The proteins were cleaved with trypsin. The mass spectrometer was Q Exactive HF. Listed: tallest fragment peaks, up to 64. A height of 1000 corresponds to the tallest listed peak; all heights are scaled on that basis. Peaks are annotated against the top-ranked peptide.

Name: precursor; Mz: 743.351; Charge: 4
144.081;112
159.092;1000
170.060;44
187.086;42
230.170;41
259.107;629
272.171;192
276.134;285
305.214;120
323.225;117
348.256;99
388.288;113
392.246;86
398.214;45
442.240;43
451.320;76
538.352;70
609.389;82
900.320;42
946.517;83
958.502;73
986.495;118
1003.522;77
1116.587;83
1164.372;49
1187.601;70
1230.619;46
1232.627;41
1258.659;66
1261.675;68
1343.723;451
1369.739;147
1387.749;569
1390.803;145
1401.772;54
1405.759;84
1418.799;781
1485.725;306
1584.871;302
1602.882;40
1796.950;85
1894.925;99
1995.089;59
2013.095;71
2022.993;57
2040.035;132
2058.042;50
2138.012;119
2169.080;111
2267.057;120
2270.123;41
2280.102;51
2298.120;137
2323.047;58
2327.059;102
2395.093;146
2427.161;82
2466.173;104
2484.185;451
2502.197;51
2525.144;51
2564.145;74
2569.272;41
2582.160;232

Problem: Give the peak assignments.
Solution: {"276.134": "y2+", "392.246": "b1+", "986.495": "b6+", "1418.799": "b7+", "1894.925": "b11+", "2022.993": "b12+", "2138.012": "b13+", "2267.057": "b14+", "2525.144": "b16+", "2582.160": "b17+", "1401.772": "b7-NH3+", "1584.871": "b9-H3PO4+", "1796.950": "b11-H3PO4+", "2040.035": "b13-H3PO4+", "2169.080": "b14-H3PO4+", "2298.120": "b15-H3PO4+", "2427.161": "b16-H3PO4+", "2484.185": "b17-H3PO4+", "2564.145": "b17-H2O+", "958.502": "a6+", "1390.803": "a7+", "159.092": "Imm-W", "305.214": "whole tag"}

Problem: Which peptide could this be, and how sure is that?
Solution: (+304.21)-SNQTNHK(+304.21)PS(+79.97)PDQDEEEGIWA
ID confidence: very strong, 99%